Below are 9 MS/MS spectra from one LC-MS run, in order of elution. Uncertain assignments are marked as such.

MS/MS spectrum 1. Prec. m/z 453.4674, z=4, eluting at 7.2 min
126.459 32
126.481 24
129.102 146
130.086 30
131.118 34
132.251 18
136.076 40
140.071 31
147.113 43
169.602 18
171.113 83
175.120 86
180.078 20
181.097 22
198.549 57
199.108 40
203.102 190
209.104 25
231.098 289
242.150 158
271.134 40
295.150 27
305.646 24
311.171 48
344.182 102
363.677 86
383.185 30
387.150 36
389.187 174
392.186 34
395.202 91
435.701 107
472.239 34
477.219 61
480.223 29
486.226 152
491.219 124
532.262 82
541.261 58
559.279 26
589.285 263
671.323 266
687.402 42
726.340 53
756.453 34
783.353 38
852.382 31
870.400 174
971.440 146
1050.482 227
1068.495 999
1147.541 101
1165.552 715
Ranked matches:
- TELQSSPPTSGHGHGYR: near certain
Modified residues: none; Formula: C76H115N25O27; Precursor neutral mass: 1809.840 Da; Cleavage: one end was not made by the enzyme
Peak assignments: Imm-Y (136.076); int(PT-CO) (171.113); y1 (175.120); int(PT-H2O) (181.097); int(PT) (199.108); a2 (203.102); b2 (231.098); int(LQ) (242.150); y5++ (295.150); b3 (344.182); y6++ (363.677); y11+++ (389.187); y7++ (392.186); y3 (395.202); y8++ (435.701); b4 (472.239); y9-H2O++ (477.219); int(PTSGH) (480.223); y9++ (486.226); y4 (532.262); b5-H2O (541.261); b5 (559.279); y5 (589.285); y6 (726.340); y7 (783.353); y8-H2O (852.382); y8 (870.400); y9 (971.440); y10-H2O (1050.482); y10 (1068.495); y11-H2O (1147.541); y11 (1165.552)

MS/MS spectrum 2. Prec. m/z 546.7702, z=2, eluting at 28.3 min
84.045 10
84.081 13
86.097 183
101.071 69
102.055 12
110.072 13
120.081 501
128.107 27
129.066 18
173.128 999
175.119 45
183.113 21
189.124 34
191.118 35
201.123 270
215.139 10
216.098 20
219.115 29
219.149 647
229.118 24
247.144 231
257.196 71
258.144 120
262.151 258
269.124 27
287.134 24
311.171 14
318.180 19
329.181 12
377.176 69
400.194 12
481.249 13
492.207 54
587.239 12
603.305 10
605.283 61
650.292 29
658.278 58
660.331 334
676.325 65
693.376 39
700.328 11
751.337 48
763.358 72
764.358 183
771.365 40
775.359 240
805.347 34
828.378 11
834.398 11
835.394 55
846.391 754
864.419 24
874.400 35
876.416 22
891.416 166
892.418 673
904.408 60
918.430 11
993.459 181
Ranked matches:
- VFADGREELG: near certain
Modified residues: none; Formula: C47H73N13O17; Precursor neutral mass: 1091.526 Da; Cleavage: one end was not made by the enzyme
Peak assignments: Imm-E-H2O (84.045); Imm-L/I (86.097); Imm-E (102.055); Imm-F (120.081); y2 (189.124); a2 (219.149); b2 (247.144); b3 (318.180); int(ADGR) (400.194); y5 (603.305); y6 (660.331); b7 (775.359); y8-H2O (828.378); y8 (846.391); a8 (876.416); b8 (904.408); y9 (993.459)

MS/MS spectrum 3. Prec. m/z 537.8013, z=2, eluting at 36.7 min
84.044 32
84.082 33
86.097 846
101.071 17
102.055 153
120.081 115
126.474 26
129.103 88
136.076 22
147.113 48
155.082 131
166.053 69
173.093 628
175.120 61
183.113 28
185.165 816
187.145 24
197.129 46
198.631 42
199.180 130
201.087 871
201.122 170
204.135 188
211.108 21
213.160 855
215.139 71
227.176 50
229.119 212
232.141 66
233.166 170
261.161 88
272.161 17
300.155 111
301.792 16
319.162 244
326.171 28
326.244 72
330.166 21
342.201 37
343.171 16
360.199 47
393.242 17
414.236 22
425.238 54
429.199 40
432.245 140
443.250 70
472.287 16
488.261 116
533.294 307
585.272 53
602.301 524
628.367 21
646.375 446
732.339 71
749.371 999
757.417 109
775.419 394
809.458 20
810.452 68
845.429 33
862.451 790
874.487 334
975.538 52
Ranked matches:
- VLIFNQQGR: very likely
Modified residues: none; Formula: C48H79N15O13; Precursor neutral mass: 1073.588 Da
Peak assignments: Imm-Q-NH3 (84.044); Imm-L/I (86.097); Imm-Q (101.071); Imm-F (120.081); y1 (175.120); a2 (185.165); int(LI-CO) (199.180); b2 (213.160); int(LI) (227.176); y2 (232.141); int(IF-CO) (233.166); int(IF) (261.161); b3 (326.244); y3-NH3 (343.171); y3 (360.199); y4 (488.261); y5-NH3 (585.272); y5 (602.301); y6-NH3 (732.339); y6 (749.371); y7-NH3 (845.429); y7 (862.451); y8 (975.538)

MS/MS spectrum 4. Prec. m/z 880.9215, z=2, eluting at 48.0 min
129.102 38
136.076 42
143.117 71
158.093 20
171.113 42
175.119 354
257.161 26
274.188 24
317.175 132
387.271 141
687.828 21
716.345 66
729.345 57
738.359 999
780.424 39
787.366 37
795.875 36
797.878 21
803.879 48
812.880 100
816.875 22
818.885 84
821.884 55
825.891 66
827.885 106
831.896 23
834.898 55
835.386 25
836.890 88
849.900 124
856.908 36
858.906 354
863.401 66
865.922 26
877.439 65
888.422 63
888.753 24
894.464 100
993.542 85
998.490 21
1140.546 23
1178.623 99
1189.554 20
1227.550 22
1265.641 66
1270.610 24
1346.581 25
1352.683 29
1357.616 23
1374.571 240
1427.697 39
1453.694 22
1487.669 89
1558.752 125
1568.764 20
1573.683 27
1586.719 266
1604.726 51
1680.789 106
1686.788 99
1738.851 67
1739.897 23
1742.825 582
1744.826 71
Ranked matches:
- AVDTSSGQVNYTELVR + a sodium ion in place of a proton (+21.982 Da) (site open): very likely
Precursor neutral mass: 1759.828 Da
Peak assignments: Imm-Y (136.076); a2 (143.117); y1-NH3 (158.093); b2 (171.113); y1 (175.119); y2-NH3 (257.161); y2 (274.188); y3 (387.271); y6 (780.424); y14-NH3++ (787.366); y14++ (795.875); y15-NH3++ (836.890); y7-NH3 (877.439); y7 (894.464); y8 (993.542); y10 (1178.623); b12-H2O (1227.550); y11 (1265.641); a13 (1346.581); y12 (1352.683); b13 (1374.571); b14 (1487.669); y14-NH3 (1573.683); b15 (1586.719)

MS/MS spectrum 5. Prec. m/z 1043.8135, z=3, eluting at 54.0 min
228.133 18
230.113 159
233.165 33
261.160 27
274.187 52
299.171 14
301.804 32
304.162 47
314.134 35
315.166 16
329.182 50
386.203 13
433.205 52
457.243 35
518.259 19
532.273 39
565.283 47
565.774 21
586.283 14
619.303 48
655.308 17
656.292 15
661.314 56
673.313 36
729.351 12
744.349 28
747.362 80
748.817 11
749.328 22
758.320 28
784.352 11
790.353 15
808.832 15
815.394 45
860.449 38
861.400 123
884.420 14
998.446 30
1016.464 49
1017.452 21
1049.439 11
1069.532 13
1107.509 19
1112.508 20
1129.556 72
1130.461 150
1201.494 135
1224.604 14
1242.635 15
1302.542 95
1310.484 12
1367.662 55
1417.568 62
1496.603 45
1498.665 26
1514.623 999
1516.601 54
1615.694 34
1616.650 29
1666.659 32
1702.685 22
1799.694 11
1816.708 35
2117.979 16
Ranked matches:
- TQVQSEAASNILANSTPDTAN[Ammonia-loss]GDAEEVEER: likely
Precursor neutral mass: 3128.419 Da
Peak assignments: int(QV) (228.133); b2 (230.113); int(LAN) (299.171); y2 (304.162); int(TPD) (314.134); int(VQS) (315.166); b3 (329.182); int(ASNI) (386.203); y3 (433.205); b4 (457.243); y4 (532.273); b6-H2O (655.308); b6-NH3 (656.292); y5 (661.314); b6 (673.313); b7 (744.349); y14-H2O++ (748.817); y6 (790.353); b8 (815.394); y7 (861.400); b9-H2O (884.420); b10-H2O (998.446); b10 (1016.464); b11-NH3 (1112.508); b11 (1129.556); y10 (1130.461); y11 (1201.494); b12-H2O (1224.604); b12 (1242.635); y12 (1302.542); y13 (1417.568); y14-H2O (1496.603); y14 (1514.623); y15 (1615.694); y16 (1702.685); y17-NH3 (1799.694)

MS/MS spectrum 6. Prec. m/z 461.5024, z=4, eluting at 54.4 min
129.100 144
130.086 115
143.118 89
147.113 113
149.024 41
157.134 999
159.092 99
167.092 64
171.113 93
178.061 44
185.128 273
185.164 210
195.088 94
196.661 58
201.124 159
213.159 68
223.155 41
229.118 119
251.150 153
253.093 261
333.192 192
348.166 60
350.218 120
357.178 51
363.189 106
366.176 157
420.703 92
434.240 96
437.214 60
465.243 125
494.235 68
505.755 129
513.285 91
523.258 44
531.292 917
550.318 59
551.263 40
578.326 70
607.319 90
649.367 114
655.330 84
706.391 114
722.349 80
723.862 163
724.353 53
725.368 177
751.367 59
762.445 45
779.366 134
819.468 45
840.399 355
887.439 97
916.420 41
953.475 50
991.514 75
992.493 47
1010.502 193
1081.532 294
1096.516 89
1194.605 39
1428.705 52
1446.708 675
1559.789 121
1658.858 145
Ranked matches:
- ALVLHDLAGLDGHPTWK: near certain
Modified residues: none; Formula: C85H131N23O23; Precursor neutral mass: 1841.980 Da; Cleavage: one end was not made by the enzyme
Peak assignments: y1-H2O (129.100); y1-NH3 (130.086); int(GL-CO) (143.118); y1 (147.113); a2 (157.134); Imm-W (159.092); int(GH-CO) (167.092); int(GL) (171.113); b2 (185.128); int(LV-CO) (185.164); int(GH) (195.088); int(DL-CO) (201.124); int(LV) (213.159); int(LH-CO) (223.155); int(DL) (229.118); int(LH) (251.150); int(HD) (253.093); y2 (333.192); int(VLH) (350.218); int(DLAG) (357.178); y6++ (363.189); int(LHD) (366.176); y7++ (420.703); y3 (434.240); int(HDLA) (437.214); int(VLHD) (465.243); y9++ (505.755); y4-H2O (513.285); y4 (531.292); b6 (649.367); y12++ (655.330); y13++ (723.862); y6 (725.368); b7 (762.445); y7 (840.399); y8 (953.475); y9-H2O (992.493); y9 (1010.502); y10 (1081.532); y13-H2O (1428.705); y13 (1446.708); y14 (1559.789); y15 (1658.858)

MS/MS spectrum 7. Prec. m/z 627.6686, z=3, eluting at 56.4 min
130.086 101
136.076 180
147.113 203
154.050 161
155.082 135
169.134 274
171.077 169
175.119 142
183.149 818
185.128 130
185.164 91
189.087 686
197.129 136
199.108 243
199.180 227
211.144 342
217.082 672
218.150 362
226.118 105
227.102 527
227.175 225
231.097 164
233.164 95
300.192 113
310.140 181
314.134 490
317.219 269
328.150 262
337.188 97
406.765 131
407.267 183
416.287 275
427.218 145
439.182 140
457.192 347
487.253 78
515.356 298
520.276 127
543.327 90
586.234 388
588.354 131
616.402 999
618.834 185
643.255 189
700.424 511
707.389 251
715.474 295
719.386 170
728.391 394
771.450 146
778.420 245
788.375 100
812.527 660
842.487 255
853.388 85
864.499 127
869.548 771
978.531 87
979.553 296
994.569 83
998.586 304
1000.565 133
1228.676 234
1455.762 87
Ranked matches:
- SEPIPETQ[Deamidated]EGPVTVVVAK: very likely
- SEPIPETQEGPVTVVVAK with an M+1 precursor: long shot
Deamidation and a 13C precursor both add about 1 Da.
Modified residues: deamidation on Q8; Formula: C83H137N19O30; Precursor neutral mass: 1879.984 Da
Peak assignments under the best match: y1-NH3 (130.086); y1 (147.113); int(GP) (155.082); int(PV-CO) (169.134); int(PI-CO) (183.149); a2 (189.087); int(PV) (197.129); int(EP-CO) (199.108); int(PI) (211.144); b2 (217.082); y2 (218.150); int(EP) (227.102); int(ET) (231.097); y3-NH3 (300.192); int(PET-H2O) (310.140); b3 (314.134); y3 (317.219); int(PET) (328.150); y8++ (406.765); y4 (416.287); b4 (427.218); int(PETQ[Deamidated]) (457.192); y5 (515.356); int(PETQ[Deamidated]E) (586.234); y6 (616.402); int(PETQ[Deamidated]EG) (643.255); y7 (715.474); y14-NH3++ (719.386); y8 (812.527); y9 (869.548); y10 (998.586); y12 (1228.676)

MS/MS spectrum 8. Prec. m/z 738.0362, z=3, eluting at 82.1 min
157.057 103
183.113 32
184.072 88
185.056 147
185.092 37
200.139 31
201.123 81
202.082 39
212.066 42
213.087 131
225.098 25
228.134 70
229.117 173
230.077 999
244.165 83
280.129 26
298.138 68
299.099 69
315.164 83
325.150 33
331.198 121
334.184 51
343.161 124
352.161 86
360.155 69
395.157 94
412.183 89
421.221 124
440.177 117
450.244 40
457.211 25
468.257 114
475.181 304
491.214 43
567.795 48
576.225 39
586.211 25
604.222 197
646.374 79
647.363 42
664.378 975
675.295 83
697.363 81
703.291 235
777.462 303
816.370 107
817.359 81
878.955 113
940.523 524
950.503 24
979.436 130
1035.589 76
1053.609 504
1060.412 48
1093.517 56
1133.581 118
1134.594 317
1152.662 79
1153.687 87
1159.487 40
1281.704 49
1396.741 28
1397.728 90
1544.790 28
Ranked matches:
- NN[Deamidated]LNPDFDEVLYIPVHSPK: toss-up
- N[Deamidated]NLNPDFDEVLYIPVHSPK: toss-up
Too few site-determining ions to place the modification firmly.
Precursor neutral mass: 2211.087 Da
Peak assignments under the best match: int(SP) (185.092); int(LN-CO) (200.139); int(N[Deamidated]L-CO) (201.123); a2 (202.082); b2-H2O (212.066); int(PD) (213.087); int(HS) (225.098); int(LN) (228.134); int(N[Deamidated]L) (229.117); b2 (230.077); y2 (244.165); a3 (315.164); b3-H2O (325.150); y3 (331.198); int(PVH) (334.184); b3 (343.161); int(PDF) (360.155); int(PVHS) (421.221); b4-NH3 (440.177); y4-H2O (450.244); y4 (468.257); int(PDFD) (475.181); int(FDEV) (491.214); int(PDFDE) (604.222); y6-H2O (646.374); y6 (664.378); int(PDFDEV) (703.291); y7 (777.462); y8 (940.523); y9-H2O (1035.589); y9 (1053.609); b9 (1060.412); y10 (1152.662); b10 (1159.487); y11 (1281.704); y12 (1396.741)

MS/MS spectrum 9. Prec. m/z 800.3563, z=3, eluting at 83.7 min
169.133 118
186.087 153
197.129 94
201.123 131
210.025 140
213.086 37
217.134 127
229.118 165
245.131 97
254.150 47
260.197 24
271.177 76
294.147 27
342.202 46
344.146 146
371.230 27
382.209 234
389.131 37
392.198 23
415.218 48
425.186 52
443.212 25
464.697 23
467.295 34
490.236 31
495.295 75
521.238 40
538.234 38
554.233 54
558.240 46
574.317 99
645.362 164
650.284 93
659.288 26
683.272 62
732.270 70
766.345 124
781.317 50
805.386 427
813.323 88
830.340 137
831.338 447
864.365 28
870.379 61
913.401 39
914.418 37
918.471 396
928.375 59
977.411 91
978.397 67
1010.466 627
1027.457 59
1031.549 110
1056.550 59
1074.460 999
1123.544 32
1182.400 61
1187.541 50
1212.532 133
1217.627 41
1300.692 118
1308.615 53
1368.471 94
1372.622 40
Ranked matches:
- VEDVDSGEPVGQLPFFEEMM[Oxidation]K: likely
- VEDVDSGEPVGQLPFFEEM[Oxidation]MK: long shot
Too few site-determining ions to place the modification firmly.
Precursor neutral mass: 2398.047 Da
Peak assignments under the best match: a2 (201.123); b2 (229.118); int(PVG) (254.150); y2 (294.147); b3 (344.146); int(PVGQ) (382.209); int(DSGE) (389.131); int(PFF) (392.198); a4 (415.218); y3 (425.186); b4 (443.212); int(PVGQL) (495.295); int(PFFE) (521.238); y4 (554.233); b5 (558.240); int(PFFEE) (650.284); y5 (683.272); y6-CH4SO (766.345); int(PFFEEM) (781.317); b8-H2O (813.323); y6 (830.340); b8 (831.338); b9 (928.375); y7 (977.411); y8-CH4SO (1010.466); b10 (1027.457); y8 (1074.460); y9-CH4SO (1123.544); y9 (1187.541); b12 (1212.532); y11 (1372.622)

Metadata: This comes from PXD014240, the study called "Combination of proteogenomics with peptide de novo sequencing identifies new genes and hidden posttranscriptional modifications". The sample originates from Sordaria macrospora. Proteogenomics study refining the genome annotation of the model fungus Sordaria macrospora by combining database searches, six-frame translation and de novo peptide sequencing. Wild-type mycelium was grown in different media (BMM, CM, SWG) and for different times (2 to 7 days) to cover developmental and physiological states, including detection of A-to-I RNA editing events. Sample conditions: strain: R19027 (wild type); genotype: wild type; genome: PRJNA391581; material: mycelium; time: 7 days; medium: BMM liquid medium; method: trypsin digestion, pH 8. Protease for the digest: trypsin.